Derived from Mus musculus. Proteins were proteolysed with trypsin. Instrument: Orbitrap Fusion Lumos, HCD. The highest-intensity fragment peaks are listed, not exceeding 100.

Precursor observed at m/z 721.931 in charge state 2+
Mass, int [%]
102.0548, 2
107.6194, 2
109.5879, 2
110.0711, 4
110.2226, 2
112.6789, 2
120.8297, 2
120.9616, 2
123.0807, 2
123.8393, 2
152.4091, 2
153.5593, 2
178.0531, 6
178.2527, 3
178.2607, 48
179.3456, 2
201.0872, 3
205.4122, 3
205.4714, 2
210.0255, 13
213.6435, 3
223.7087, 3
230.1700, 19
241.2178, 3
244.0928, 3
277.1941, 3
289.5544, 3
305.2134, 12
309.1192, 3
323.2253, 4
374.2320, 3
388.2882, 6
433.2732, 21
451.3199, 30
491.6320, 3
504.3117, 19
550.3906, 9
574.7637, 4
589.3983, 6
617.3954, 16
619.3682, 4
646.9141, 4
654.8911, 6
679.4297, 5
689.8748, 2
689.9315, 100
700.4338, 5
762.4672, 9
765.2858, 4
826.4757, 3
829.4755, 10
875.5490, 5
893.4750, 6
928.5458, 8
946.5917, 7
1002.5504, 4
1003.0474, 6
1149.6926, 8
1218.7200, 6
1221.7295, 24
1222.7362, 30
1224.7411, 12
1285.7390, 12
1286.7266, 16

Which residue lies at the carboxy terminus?
The residue is lysine (K).

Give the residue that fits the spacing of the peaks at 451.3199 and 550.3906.
Between the peaks lies a gap of 99.0707, matching valine (V), for which the residue mass is 99.0684.

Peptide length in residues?
A total of 7 residues.

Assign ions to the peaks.
precursor-CH4SO^2 at 689.9315 | y1 at 451.3199 | b1 at 433.2732 | b2 at 504.3117 | b3 at 617.3954 | intact tag at 305.2134 | b5-CH4SO at 829.4755 | y4-CH4SO at 762.4672 | y2 at 550.3906 | b6-CH4SO at 928.5458 | y6-CH4SO at 946.5917 | b5 at 893.4750 | a3 at 589.3983 | y5-CH4SO at 875.5490 | b4-CH4SO at 700.4338 | y3 at 679.4297 | y4 at 826.4757 | E immonium at 102.0548

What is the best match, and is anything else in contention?
[+304.2071]-QALM[+15.9949]EVK[+304.2071]
Assignment confidence: 99%

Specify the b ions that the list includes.
b1, b2, b3 and b5.

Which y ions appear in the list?
y1, y2, y3 and y4.

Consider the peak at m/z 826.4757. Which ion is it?
The annotation at m/z 826.4757 is y4, which stands for the last 4 residues (MEVK), charge 1+.